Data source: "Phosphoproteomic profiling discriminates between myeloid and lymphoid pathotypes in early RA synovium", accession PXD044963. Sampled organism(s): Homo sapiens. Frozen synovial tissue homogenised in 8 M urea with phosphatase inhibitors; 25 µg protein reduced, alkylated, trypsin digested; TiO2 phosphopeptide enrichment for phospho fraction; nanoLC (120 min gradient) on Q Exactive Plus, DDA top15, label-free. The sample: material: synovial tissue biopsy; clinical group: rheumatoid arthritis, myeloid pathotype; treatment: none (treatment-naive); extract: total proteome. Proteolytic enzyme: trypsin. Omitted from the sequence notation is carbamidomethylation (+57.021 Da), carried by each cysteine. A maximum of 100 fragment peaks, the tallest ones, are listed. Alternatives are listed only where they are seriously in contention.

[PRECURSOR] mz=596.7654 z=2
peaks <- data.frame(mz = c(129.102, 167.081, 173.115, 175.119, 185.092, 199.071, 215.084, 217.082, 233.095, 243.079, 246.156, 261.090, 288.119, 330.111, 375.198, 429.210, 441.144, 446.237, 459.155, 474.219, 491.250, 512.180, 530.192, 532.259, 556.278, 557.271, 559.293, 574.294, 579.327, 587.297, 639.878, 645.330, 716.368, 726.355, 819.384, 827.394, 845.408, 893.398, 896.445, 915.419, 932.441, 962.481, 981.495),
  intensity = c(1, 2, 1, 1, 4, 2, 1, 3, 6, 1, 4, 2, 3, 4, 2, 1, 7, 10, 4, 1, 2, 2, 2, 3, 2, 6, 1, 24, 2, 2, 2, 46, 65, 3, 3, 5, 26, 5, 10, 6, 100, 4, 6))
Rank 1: EMSEAAQAQ[Deamidated]AR
Confidence: confident
Elemental formula: C46H77N15O20S | Calculated mass: 1191.5190 Da | Error: -2.3 ppm | Backbone bonds with an ion: 9 of 10 | Protein: Cartilage intermediate layer protein 2 (CILP2, Q8IUL8) | Protein's organism: Homo sapiens | Measured neutral mass: 1191.516 Da | Stretches of unproven order: E1-M2
Interpreted peaks:
175.119 y_1
199.071 int. SE-H2O
217.082 int. SE
233.095 a_2
243.079 b_2-H2O
246.156 y_2
261.090 b_2
288.119 int. SEA
330.111 b_3-H2O
375.198 y_3
429.210 y_4-NH3
446.237 y_4
459.155 b_4-H2O
530.192 b_5-H2O
557.271 y_5-NH3
574.294 y_5
645.330 y_6
716.368 y_7
827.394 y_8-H2O
845.408 y_8
915.419 y_9-NH3
932.441 y_9